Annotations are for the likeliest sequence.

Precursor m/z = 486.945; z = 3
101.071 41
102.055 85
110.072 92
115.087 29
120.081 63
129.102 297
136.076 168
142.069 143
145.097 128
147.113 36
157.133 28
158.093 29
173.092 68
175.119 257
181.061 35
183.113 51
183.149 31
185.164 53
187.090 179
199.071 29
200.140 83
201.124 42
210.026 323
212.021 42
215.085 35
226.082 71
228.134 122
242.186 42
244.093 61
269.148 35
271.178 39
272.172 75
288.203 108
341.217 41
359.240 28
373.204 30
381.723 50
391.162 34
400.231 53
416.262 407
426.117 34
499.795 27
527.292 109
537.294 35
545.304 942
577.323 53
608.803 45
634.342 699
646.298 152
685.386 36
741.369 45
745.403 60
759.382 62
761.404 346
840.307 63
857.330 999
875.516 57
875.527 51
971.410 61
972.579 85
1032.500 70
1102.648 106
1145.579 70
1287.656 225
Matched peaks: 634.342: y5, 175.119: y1, 1102.648: y9, 110.072: imm H, 102.055: a1, 272.172: y2, 226.082: b2-H2O, 244.093: b2, 875.516: y7, 400.231: y3, 381.723: y6++, 341.217: int(LNI), 101.071: imm Q, 537.294: y4, 269.148: y4++, 158.093: y1-NH3
Best match: ENLNILKPHQPR (near certain)
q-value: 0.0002 | Protein: Paraflagellar rod component, putative (Tb11.01.5100, Q382I7) | Organism: Trypanosoma brucei | Neutral mass: 1457.813 Da | Order not fixed by the main ion series: E1-N2, N4-I5

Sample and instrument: Species of origin: Trypanosoma brucei. The sample: material: cells; time: bloodstream form. Enzymatic digestion was performed using trypsin. What were the spectra measured on? Q Exactive. Fragment m/z values are singly charged equivalents where a charge could be assigned, and as recorded otherwise.